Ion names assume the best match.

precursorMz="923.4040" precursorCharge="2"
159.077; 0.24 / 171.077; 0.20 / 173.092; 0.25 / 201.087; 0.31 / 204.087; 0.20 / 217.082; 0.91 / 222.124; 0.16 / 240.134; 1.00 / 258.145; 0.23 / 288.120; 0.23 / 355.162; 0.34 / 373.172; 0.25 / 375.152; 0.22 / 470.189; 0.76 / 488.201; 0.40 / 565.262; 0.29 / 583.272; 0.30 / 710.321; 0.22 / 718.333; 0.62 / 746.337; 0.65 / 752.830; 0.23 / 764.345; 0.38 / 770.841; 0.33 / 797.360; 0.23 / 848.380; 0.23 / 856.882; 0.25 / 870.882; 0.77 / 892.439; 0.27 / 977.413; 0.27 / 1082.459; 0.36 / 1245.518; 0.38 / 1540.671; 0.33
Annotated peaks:
ion	m/z
y11+	1082.46
y12+ +Y	1245.52
b2+ +EK	258.15
b3+ +D	373.17
b4+ +D	488.20
b6+ +LY	764.35
b7+ +K	892.44
b14+	1540.67
b14++	770.84
b16++ +AE	870.88
y2-H2O+	217.08
y3-H2O+	288.12
y4-H2O+	375.15
b2-H2O+	240.13
b3-H2O+	355.16
b4-H2O+	470.19
b5-H2O+	583.27
b6-H2O+	746.34
b15-H2O++	797.36
int SA	159.08
int AE-CO	173.09
int AE	201.09
Assignment: EKDDLYKDSSGNTSAES (99%)
Modified residues: none
Calculated mass: 1844.7912 Da
Share of listed intensity explained: 77%
Stretches of unproven order: E1-K2, D8-S14, A15-E16

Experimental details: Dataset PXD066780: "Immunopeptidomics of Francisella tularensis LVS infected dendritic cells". These peptides were analyzed without prior protease digestion. Instrument = Q Exactive.